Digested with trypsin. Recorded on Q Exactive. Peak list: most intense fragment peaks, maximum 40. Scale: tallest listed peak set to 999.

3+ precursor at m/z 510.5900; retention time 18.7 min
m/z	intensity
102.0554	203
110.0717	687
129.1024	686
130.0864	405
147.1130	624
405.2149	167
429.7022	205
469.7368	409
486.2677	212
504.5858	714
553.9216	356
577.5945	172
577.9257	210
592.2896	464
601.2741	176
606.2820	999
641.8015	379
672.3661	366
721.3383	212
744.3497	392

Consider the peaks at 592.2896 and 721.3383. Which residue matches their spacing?
The gap equals 129.0487 and corresponds to glutamate (E), which has a residue mass of 129.0426.

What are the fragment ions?
147.1130 y(1); 592.2896 y(6); 721.3383 y(7); 429.7022 y(8)++; 486.2677 b(4); 672.3661 b(6); 405.2149 b(7)++; 469.7368 b(8)++; 606.2820 b(11)++; 641.8015 b(12)++; 129.1024 y(1)-H2O; 130.0864 y(1)-NH3; 504.5858 p-H2O+++; 102.0554 imm E; 110.0717 imm H

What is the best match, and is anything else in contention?
1. RISEVSHETGDATK, 99%

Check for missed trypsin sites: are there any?
n = 1; after R1.

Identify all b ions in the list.
b4, b6, b7, b8, b11 and b12.